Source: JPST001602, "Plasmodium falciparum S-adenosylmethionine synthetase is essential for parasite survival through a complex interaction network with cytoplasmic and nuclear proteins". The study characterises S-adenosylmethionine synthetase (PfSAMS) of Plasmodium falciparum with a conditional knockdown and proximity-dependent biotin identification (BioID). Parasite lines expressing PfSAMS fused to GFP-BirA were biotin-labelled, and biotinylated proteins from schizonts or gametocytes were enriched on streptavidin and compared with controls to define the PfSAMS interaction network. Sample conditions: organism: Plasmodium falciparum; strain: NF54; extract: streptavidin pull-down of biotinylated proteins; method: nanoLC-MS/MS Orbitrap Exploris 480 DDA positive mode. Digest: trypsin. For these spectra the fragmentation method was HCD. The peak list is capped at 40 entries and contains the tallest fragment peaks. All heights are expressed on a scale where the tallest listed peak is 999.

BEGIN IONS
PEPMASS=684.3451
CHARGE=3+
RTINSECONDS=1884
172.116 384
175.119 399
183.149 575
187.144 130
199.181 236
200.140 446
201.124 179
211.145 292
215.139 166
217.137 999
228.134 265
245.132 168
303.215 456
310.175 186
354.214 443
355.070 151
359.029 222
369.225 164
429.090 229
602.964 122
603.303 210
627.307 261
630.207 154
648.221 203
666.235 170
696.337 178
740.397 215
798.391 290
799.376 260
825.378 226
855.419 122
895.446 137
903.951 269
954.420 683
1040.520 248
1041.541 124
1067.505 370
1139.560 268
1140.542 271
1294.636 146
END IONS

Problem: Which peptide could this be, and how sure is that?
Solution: MLPLSNTNLIEEDYDKR
Reliability: 0.99

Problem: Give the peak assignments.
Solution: y(1)+ at 175.119, a(2)+ at 217.137, b(2)+ at 245.132, y(2)+ at 303.215, y(5)+ at 696.337, y(6)+ at 825.378, y(14)++ at 855.419, y(15)-NH3++ at 895.446, y(15)++ at 903.951, y(7)+ at 954.420, y(8)+ at 1067.505, y(10)+ at 1294.636

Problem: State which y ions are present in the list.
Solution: y1, y2, y5, y6, y7, y8, y10, y14 and y15.

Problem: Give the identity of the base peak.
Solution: It is a(2)+ at m/z 217.137: the first 2 residues (ML), charge 1+, minus CO.

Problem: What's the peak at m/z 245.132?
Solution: Ion: b(2)+. m/z: 245.132. Corresponds to the first 2 residues (ML), charge 1+.

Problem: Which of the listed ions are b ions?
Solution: b2.